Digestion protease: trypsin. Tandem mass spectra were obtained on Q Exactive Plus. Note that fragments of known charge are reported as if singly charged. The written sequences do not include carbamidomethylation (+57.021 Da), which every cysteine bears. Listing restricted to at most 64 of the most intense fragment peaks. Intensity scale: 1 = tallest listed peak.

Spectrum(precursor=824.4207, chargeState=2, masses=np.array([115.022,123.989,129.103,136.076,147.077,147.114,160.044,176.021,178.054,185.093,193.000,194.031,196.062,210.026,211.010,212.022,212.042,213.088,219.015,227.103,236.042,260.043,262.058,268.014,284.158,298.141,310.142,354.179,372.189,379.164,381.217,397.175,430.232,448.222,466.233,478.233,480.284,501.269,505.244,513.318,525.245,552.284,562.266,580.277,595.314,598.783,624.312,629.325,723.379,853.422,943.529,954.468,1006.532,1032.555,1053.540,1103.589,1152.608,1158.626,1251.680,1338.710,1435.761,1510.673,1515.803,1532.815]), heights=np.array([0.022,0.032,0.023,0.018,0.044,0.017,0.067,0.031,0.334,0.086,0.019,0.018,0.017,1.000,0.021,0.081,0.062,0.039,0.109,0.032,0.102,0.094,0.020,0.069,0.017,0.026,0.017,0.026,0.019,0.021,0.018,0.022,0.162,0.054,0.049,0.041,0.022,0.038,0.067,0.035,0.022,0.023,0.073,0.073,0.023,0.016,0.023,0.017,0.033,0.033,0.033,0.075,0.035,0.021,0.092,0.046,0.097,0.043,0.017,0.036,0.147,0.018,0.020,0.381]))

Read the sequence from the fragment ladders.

A neutral mass of 1646.827 Da follows from the precursor at m/z 824.4207 with charge 2+.

y series, read from the C-terminus, starting from water plus a proton (19.018):
y1 147.114: +128.096 = K
y(n) 430.232: +283.118 = maybe P + W; order not shown
y(n) 501.269: +71.037 = A
y(n) 629.325: +128.056 = Q
y(n) 853.422: +224.097 = maybe H + S; order not shown
y(n) 954.468: +101.046 = T
y(n) 1053.540: +99.072 = V
y(n) 1152.608: +99.068 = V
y(n) 1251.680: +99.072 = V
y(n) 1338.710: +87.030 = S
y(n) 1435.761: +97.051 = P
y(n) 1532.815: +97.054 = P
The gap from the last y ion to the whole peptide (MH+) is 115.02, which corresponds to D

b ions read from the N-terminal end; the starting point is a proton (1.007):
b2 213.088: +212.081 = maybe D + P; order not shown
b3 310.142: +97.054 = P
b4 397.175: +87.033 = S
b6 595.314: +198.139 = possibly V + V

These singly charged ions give only part of the sequence: DPPSVVVT[224.097 Da]QA[283.118 Da]K.

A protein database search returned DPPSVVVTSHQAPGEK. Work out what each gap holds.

224.097 = SH (calculated 224.091)
283.118 = PGE (calculated 283.117)
Calculated mass 1646.826 Da; observed 1646.827 Da.

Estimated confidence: 0.99
Fragment matches: 147.11 -> y1 +K, 430.23 -> y4 +PGE, 501.27 -> y5 +A, 629.33 -> y6 +Q, 853.42 -> y8 +SH, 954.47 -> y9 +T, 1053.54 -> y10 +V, 1152.61 -> y11 +V, 1251.68 -> y12 +V, 1338.71 -> y13 +S, 1435.76 -> y14 +P, 1532.82 -> y15 +P, 213.09 -> b2 +DP, 310.14 -> b3 +P, 397.18 -> b4 +S, 595.31 -> b6 +VV, 129.10 -> y1-18, 379.16 -> b4-18, 478.23 -> b5-18, 185.09 -> a2, 354.18 -> QAPG internal, 381.22 -> PPSV internal, 480.28 -> PPSVV internal